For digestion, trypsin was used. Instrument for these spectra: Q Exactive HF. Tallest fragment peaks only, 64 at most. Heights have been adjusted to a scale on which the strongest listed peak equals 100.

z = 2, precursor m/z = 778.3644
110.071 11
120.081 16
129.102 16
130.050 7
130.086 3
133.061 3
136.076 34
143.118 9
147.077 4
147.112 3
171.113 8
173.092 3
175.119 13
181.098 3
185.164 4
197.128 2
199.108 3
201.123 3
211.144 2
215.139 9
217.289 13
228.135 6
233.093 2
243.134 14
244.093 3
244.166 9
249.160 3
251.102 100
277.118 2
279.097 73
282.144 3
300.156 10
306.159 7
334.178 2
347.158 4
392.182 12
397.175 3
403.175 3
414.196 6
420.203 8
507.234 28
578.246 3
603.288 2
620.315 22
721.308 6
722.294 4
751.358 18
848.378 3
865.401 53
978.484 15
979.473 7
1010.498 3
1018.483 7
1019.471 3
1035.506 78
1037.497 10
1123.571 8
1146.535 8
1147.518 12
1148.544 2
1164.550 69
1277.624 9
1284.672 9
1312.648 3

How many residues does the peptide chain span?
Length: 13 residues.

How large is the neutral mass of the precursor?
The m/z less the proton mass (1.00728), all multiplied by 2, is 1554.714 Da.

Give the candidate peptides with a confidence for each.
{"DYIEGLNMLSNMR": 0.99}

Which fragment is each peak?
175.119 = y1 | 306.159 = y2 | 420.203 = y3 | 507.234 = y4 | 620.315 = y5 | 751.358 = y6 | 865.401 = y7 | 978.484 = y8 | 1035.506 = y9 | 1164.550 = y10 | 1277.624 = y11 | 279.097 = b2 | 392.182 = b3 | 578.246 = b5 | 403.175 = y3-NH3 | 603.288 = y5-NH3 | 848.378 = y7-NH3 | 1018.483 = y9-NH3 | 1146.535 = y10-H2O | 1147.518 = y10-NH3 | 251.102 = a2 | 143.118 = int GL-CO | 171.113 = int GL | 201.123 = int LS | 215.139 = int IE-CO | 228.135 = int LN | 243.134 = int IE | 282.144 = int IEG-H2O | 300.156 = int IEG | 414.196 = int EGLN | 136.076 = immonium Y